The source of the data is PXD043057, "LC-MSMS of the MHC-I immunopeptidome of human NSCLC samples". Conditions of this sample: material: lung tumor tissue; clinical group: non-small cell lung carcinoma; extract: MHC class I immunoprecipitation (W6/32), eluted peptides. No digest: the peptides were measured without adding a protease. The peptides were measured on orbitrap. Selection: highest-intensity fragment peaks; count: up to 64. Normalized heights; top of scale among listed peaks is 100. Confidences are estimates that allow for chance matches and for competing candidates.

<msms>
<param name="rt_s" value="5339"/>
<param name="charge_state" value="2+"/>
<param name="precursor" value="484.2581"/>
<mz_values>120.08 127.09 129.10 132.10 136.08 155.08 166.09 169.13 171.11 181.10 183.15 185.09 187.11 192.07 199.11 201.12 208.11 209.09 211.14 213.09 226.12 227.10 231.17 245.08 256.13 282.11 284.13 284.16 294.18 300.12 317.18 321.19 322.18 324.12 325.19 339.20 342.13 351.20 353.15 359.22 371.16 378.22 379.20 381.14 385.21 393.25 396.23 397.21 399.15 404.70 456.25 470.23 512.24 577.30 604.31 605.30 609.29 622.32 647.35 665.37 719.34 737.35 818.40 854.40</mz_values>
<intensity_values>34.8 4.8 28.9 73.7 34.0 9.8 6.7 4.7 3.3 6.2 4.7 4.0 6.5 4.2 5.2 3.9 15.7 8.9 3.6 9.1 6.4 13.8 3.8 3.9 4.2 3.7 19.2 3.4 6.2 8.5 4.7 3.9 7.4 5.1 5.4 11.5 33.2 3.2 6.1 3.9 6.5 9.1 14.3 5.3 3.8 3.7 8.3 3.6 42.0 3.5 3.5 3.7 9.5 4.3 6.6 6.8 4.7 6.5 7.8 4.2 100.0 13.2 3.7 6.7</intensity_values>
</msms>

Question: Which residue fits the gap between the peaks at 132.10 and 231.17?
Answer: The gap is 99.07, which matches valine (V), residue mass 99.07.

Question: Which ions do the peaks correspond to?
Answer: 132.10: y(1) | 231.17: y(2) | 226.12: b(2) | 339.20: b(3) | 396.23: b(4) | 622.32: b(6) | 737.35: b(7) | 208.11: b(2)-H2O | 209.09: b(2)-NH3 | 321.19: b(3)-H2O | 322.18: b(3)-NH3 | 378.22: b(4)-H2O | 379.20: b(4)-NH3 | 604.31: b(6)-H2O | 605.30: b(6)-NH3 | 719.34: b(7)-H2O | 818.40: b(8)-H2O | 127.09: int(GP-CO) | 155.08: int(GP) | 171.11: int(IG) | 183.15: int(PI-CO) | 199.11: int(PE-CO) | 211.14: int(PI) | 227.10: int(PE) | 245.08: int(ED) | 284.13: int(GPE) | 324.12: int(PED-H2O) | 342.13: int(PED) | 399.15: int(GPED) | 609.29: int(PIGPED)

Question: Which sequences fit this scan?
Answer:
#1 QPIGPEDVL (99%)

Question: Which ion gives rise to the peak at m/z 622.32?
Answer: The peak at m/z 622.32 belongs to b(6), i.e. the first 6 residues (QPIGPE), charge 1+.

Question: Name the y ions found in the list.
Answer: y1 and y2.

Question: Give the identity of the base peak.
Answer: m/z 719.34 represents b(7)-H2O, namely the first 7 residues (QPIGPED), charge 1+ after loss of water.